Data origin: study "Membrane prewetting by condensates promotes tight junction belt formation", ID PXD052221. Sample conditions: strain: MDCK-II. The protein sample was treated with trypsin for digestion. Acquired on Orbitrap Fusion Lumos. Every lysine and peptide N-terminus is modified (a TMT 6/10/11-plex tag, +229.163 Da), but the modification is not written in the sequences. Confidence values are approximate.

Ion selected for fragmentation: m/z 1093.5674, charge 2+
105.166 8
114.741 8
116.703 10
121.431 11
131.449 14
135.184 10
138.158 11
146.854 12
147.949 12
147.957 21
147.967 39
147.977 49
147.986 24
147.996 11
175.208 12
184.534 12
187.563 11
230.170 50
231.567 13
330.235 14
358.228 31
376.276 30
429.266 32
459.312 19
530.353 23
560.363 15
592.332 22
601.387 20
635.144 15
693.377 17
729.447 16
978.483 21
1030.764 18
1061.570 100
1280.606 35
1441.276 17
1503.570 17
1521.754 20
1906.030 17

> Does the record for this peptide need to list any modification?
Yes, the following: oxidation on M15.

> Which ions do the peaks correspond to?
376.276 → y1
358.228 → b1
429.266 → b2
592.332 → b3
693.377 → b4
978.483 → b7
1280.606 → b10
1521.754 → b12
459.312 → y2-CH4SO
530.353 → y3-CH4SO
601.387 → y4-CH4SO
729.447 → y5-CH4SO
330.235 → a1
1061.570 → prec-CH4SO++
230.170 → cleaved tag

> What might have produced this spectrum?
QAYTGNNSSQIQAAM[+15.9949]K
Confidence: 99%